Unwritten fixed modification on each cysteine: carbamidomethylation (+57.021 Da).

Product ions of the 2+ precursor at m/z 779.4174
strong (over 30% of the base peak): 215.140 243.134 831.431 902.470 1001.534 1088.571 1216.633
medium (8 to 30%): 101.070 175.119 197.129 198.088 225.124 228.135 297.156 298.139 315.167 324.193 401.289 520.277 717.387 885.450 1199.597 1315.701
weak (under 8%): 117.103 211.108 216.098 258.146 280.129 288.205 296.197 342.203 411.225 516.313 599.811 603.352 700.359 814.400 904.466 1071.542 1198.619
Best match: ELVQSVANNSDIIR
Reliability: confident
Other candidates: none in contention
Chemical formula: C65H112N20O24; Calculated mass: 1556.8158 Da; Precursor mass error: +2.8 ppm; Share of listed intensity explained: 92%; Bond coverage: 12 of 13; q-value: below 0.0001; Order not shown by the fragments: E1-L2
Assigned peaks:
m/z 175.119: y1
m/z 288.205: y2
m/z 401.289: y3
m/z 516.313: y4
m/z 603.352: y5
m/z 717.387: y6
m/z 831.431: y7
m/z 902.470: y8
m/z 1001.534: y9
m/z 1088.571: y10
m/z 1216.633: y11
m/z 1315.701: y12
m/z 243.134: b2
m/z 342.203: b3
m/z 700.359: y6-NH3
m/z 814.400: y7-NH3
m/z 885.450: y8-NH3
m/z 1071.542: y10-NH3
m/z 1198.619: y11-H2O
m/z 1199.597: y11-NH3
m/z 599.811: y11-H2O(2+)
m/z 225.124: b2-H2O
m/z 324.193: b3-H2O
m/z 215.140: a2
m/z 198.088: internal QS-H2O
m/z 216.098: internal QS
m/z 228.135: internal VQ
m/z 258.146: internal SVA
m/z 297.156: internal VQS-H2O
m/z 315.167: internal VQS
m/z 101.070: imm(Q)

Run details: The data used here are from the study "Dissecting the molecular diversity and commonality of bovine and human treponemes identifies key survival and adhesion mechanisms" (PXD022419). Recorded for this sample: material: cell pellet. Digestion: trypsin. Instrument = Q Exactive.